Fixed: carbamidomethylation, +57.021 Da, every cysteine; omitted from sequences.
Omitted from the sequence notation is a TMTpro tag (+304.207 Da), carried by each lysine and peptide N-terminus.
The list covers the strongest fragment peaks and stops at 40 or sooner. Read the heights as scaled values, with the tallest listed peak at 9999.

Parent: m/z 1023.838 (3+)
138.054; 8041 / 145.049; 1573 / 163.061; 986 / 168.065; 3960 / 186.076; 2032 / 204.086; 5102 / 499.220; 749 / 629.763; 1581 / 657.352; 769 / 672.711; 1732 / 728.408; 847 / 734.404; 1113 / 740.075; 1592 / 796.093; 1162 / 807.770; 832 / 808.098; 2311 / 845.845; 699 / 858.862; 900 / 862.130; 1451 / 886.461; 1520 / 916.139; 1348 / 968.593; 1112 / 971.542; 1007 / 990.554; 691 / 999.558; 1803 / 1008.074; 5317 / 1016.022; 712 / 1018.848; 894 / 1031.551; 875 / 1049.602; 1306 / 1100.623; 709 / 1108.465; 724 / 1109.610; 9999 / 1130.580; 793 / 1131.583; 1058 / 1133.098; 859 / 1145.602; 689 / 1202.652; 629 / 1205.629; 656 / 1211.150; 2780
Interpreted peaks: nothing assigned
Peptide: unassigned

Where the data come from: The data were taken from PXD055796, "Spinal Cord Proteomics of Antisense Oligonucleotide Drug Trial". The origin of the sample is Homo sapiens. Experimental condition: run type: fraction series; material: spinal cord tissue; extract: high-pH reversed-phase peptide fraction; fraction: 87. The peptides come from proteins digested with trypsin. Instrument used: Orbitrap Astral. Fragmentation used: HCD.